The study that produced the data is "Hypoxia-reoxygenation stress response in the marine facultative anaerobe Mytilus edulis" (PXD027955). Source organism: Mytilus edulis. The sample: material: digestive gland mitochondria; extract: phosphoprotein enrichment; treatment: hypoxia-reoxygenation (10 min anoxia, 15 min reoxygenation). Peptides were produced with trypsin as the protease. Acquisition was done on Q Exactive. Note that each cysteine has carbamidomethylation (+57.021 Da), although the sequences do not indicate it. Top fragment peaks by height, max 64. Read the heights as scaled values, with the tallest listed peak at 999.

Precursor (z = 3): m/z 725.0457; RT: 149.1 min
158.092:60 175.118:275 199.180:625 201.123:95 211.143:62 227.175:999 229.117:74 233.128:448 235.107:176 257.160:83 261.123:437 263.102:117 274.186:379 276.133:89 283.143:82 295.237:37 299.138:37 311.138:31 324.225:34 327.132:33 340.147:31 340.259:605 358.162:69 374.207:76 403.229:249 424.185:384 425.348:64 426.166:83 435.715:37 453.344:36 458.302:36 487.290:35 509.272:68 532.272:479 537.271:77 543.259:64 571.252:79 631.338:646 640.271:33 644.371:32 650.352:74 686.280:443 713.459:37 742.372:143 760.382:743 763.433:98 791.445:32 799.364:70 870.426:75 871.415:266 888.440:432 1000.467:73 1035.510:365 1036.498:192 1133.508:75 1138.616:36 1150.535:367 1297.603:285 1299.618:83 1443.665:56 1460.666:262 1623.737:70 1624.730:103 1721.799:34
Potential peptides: {"ILLLPYYFDFQEVEEVR": "99%"}
Modified residues: none; Elemental formula: C105H153N21O29; Monoisotopic mass: 2172.1143 Da; Precursor mass error: +0.4 ppm; Explained intensity: 92%; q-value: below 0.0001; Protein match: Vitellogenin (MEDL_8662, A0A8S3QDI8); Species: Mytilus edulis; Precursor neutral mass: 2172.115 Da; Stretches of unproven order: none
Labelled peaks: 158.092 (y1-17), 175.118 (y1), 199.180 (a2), 201.123 (int. EV-28), 211.143 (int. LP), 227.175 (b2), 229.117 (int. EV), 233.128 (int. PY-28), 235.107 (int. FD-28), 257.160 (y2-17), 261.123 (int. PY), 263.102 (int. FD), 274.186 (y2), 276.133 (int. FQ), 283.143 (int. YF-28), 299.138 (int. YY-28), 311.138 (int. YF), 324.225 (int. LLP), 327.132 (int. YY), 340.147 (int. EVE-18), 340.259 (b3), 358.162 (int. EVE), 374.207 (int. LPY), 403.229 (y3), 424.185 (int. PYY), 425.348 (a4), 426.166 (int. YFD), 435.715 (y7-18^2), 453.344 (b4), 487.290 (int. LLPY), 532.272 (y4), 537.271 (int. LPYY), 571.252 (int. PYYF), 631.338 (y5), 686.280 (int. PYYFD), 713.459 (b6), 742.372 (y6-18), 760.382 (y6), 870.426 (y7-18), 871.415 (y7-17), 888.440 (y7), 1035.510 (y8), 1133.508 (y9-17), 1138.616 (b9), 1150.535 (y9), 1297.603 (y10), 1460.666 (y11), 1623.737 (y12), 1624.730 (y12 M+1)